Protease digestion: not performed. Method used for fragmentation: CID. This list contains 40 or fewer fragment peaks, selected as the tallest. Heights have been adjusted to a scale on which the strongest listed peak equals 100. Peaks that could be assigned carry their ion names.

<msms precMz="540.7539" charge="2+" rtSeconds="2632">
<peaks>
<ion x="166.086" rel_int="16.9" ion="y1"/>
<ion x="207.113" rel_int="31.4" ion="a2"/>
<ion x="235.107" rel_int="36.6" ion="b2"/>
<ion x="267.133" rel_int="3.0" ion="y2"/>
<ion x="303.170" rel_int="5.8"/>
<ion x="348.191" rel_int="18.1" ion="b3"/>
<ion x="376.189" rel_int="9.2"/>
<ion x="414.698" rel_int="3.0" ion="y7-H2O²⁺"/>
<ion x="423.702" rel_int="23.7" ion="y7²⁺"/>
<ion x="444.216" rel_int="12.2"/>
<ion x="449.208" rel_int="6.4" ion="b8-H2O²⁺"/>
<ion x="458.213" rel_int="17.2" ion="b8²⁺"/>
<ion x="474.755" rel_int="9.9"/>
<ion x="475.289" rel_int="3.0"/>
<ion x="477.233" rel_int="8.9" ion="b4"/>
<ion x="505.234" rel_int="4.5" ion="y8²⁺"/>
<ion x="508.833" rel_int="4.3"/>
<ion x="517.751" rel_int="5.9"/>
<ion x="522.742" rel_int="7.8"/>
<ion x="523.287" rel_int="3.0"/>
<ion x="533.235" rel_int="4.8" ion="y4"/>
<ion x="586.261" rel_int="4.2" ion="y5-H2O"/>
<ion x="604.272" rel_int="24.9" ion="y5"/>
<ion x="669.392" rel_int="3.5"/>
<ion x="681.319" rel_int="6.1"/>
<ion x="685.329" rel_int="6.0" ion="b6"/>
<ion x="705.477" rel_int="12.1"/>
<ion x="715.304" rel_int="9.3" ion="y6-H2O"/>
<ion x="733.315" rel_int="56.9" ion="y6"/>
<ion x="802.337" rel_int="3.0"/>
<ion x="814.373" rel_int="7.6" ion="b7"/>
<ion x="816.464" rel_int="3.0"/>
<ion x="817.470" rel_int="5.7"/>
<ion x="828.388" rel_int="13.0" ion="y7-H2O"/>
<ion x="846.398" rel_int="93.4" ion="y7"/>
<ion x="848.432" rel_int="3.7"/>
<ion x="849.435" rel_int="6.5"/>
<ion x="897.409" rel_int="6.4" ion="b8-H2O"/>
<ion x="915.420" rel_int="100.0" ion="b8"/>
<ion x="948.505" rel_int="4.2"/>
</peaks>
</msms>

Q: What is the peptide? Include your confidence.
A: AYLEAHETF
Confidence: near certain